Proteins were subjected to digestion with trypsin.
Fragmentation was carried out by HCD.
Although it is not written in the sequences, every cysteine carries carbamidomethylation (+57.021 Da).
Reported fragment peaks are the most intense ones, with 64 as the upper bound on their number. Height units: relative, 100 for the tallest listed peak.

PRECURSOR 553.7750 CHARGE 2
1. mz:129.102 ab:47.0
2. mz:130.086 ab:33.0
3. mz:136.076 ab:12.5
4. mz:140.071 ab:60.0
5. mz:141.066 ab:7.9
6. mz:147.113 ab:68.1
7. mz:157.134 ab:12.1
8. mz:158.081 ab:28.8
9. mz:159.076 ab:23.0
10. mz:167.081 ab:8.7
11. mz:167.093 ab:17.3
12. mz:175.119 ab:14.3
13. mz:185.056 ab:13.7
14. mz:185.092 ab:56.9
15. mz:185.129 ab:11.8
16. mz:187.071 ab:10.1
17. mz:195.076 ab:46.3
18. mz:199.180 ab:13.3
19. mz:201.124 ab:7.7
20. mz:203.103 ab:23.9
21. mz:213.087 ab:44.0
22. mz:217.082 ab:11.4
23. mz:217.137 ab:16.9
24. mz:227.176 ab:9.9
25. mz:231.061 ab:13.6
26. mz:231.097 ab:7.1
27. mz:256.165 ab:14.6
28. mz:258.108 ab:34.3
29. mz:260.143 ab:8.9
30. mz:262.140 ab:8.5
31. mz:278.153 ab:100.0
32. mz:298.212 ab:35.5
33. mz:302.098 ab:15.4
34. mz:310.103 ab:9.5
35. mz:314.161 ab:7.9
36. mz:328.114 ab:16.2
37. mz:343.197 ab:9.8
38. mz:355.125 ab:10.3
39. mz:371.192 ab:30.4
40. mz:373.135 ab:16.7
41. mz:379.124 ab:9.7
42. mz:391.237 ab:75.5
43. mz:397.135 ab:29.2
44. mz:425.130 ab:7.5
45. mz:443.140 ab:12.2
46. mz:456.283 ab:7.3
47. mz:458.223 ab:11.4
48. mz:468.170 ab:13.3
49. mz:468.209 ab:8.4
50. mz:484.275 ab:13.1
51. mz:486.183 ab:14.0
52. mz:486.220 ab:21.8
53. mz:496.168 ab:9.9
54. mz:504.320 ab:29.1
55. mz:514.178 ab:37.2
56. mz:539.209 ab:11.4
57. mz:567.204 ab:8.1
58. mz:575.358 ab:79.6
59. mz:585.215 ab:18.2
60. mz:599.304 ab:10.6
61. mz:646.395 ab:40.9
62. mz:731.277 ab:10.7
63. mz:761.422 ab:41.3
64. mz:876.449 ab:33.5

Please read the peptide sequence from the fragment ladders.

The precursor m/z of 553.7750 at charge 2+ translates to a neutral mass of 1105.535 Da.

y series from the C-terminal end, starting value H2O + H+ (19.018):
y1 147.113: +128.095 = K
y2 278.153: +131.040 = M
y3 391.237: +113.084 = L/I
y4 504.320: +113.083 = L/I
y5 575.358: +71.038 = A
y6 646.395: +71.037 = A
y7 761.422: +115.027 = tentatively D
y8 876.449: +115.027 = D
From the last y ion up to MH+: 230.09 = a gap that may be E + T, or M + V (this step gives no order)

These singly charged ions give only part of the sequence: [230.09]D[115.027]AALLMK. Any L could be I.

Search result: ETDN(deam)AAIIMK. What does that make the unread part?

Gap 230.09 -> ET (230.090)
Gap 115.027 -> N(deam) (115.027)
Calculated mass 1105.533 Da; observed 1105.535 Da.

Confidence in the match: very high, 99%
Peak annotations:
147.11 y_1+
278.15 y_2+
391.24 y_3+
504.32 y_4+
575.36 y_5+
646.40 y_6+
761.42 y_7+
876.45 y_8+
231.10 b_2+
129.10 y_1-H2O+
130.09 y_1-NH3+
260.14 y_2-H2O+
213.09 b_2-H2O+
328.11 b_3-H2O+
443.14 b_4-H2O+
514.18 b_5-H2O+
585.22 b_6-H2O+
203.10 a_2+
157.13 int. AI-CO
159.08 int. N(deam)A-CO
185.13 int. AI
187.07 int. N(deam)A
199.18 int. II-CO
217.08 int. TD
227.18 int. II
231.06 int. DN(deam)
256.17 int. AAI
258.11 int. N(deam)AA
298.21 int. AII
302.10 int. DN(deam)A
371.19 int. N(deam)AAI
373.14 int. DN(deam)AA